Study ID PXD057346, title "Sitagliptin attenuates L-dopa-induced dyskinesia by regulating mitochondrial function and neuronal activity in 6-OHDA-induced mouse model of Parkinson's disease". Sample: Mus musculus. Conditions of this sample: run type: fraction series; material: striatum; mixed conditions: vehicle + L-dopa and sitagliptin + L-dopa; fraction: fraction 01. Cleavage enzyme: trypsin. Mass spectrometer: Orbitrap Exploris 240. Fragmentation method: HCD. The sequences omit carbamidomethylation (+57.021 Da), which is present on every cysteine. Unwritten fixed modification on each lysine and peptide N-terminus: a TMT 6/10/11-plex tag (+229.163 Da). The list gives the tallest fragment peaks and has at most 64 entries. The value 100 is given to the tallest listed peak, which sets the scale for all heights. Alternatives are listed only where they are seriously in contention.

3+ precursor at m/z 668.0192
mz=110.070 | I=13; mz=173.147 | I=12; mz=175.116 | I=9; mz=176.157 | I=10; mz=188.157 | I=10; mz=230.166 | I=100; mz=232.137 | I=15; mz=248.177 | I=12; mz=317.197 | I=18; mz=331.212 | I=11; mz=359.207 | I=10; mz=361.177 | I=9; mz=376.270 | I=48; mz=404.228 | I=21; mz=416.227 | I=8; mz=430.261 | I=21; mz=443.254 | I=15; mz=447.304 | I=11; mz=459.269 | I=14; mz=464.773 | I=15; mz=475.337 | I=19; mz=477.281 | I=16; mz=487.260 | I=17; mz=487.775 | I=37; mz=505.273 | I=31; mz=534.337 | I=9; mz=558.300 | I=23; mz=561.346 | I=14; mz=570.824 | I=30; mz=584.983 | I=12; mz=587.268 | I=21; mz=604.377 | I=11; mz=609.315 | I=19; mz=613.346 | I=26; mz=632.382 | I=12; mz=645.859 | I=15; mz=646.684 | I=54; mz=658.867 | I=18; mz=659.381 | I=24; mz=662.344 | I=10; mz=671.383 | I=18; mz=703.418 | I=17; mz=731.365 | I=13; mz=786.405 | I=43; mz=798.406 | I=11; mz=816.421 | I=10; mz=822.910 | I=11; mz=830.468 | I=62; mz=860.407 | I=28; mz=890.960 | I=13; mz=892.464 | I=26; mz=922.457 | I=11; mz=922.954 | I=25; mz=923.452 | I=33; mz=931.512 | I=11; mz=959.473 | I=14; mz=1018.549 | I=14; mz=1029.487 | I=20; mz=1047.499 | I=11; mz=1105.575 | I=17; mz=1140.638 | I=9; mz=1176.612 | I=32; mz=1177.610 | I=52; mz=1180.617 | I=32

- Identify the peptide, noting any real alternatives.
  EGAALDQDNRAAGQK
Confidence: 99%

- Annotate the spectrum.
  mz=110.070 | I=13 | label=?; mz=173.147 | I=12 | label=?; mz=175.116 | I=9 | label=?; mz=176.157 | I=10 | label=?; mz=188.157 | I=10 | label=?; mz=230.166 | I=100 | label=intact tag; mz=232.137 | I=15 | label=?; mz=248.177 | I=12 | label=?; mz=317.197 | I=18 | label=?; mz=331.212 | I=11 | label=a1; mz=359.207 | I=10 | label=b1; mz=361.177 | I=9 | label=?; mz=376.270 | I=48 | label=y1; mz=404.228 | I=21 | label=?; mz=416.227 | I=8 | label=b2; mz=430.261 | I=21 | label=y6++; mz=443.254 | I=15 | label=?; mz=447.304 | I=11 | label=?; mz=459.269 | I=14 | label=a3; mz=464.773 | I=15 | label=?; mz=475.337 | I=19 | label=?; mz=477.281 | I=16 | label=?; mz=487.260 | I=17 | label=b3; mz=487.775 | I=37 | label=?; mz=505.273 | I=31 | label=?; mz=534.337 | I=9 | label=?; mz=558.300 | I=23 | label=b4; mz=561.346 | I=14 | label=y3; mz=570.824 | I=30 | label=?; mz=584.983 | I=12 | label=?; mz=587.268 | I=21 | label=?; mz=604.377 | I=11 | label=?; mz=609.315 | I=19 | label=?; mz=613.346 | I=26 | label=?; mz=632.382 | I=12 | label=y4; mz=645.859 | I=15 | label=?; mz=646.684 | I=54 | label=?; mz=658.867 | I=18 | label=?; mz=659.381 | I=24 | label=?; mz=662.344 | I=10 | label=precursor-NH3+++; mz=671.383 | I=18 | label=b5; mz=703.418 | I=17 | label=y5; mz=731.365 | I=13 | label=?; mz=786.405 | I=43 | label=b6; mz=798.406 | I=11 | label=?; mz=816.421 | I=10 | label=?; mz=822.910 | I=11 | label=?; mz=830.468 | I=62 | label=?; mz=860.407 | I=28 | label=?; mz=890.960 | I=13 | label=?; mz=892.464 | I=26 | label=?; mz=922.457 | I=11 | label=?; mz=922.954 | I=25 | label=?; mz=923.452 | I=33 | label=?; mz=931.512 | I=11 | label=?; mz=959.473 | I=14 | label=?; mz=1018.549 | I=14 | label=?; mz=1029.487 | I=20 | label=b8; mz=1047.499 | I=11 | label=?; mz=1105.575 | I=17 | label=?; mz=1140.638 | I=9 | label=?; mz=1176.612 | I=32 | label=?; mz=1177.610 | I=52 | label=?; mz=1180.617 | I=32 | label=?

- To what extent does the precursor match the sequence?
  The m/z calculates to 668.0288, so the error is -14.3 ppm.

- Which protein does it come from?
  Microtubule-associated protein 1A (Map1a, Q9QYR6), residues 1533 to 1547.

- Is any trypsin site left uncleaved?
  1 in total, after R10.

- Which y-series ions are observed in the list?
  y1, y3, y4, y5 and y6.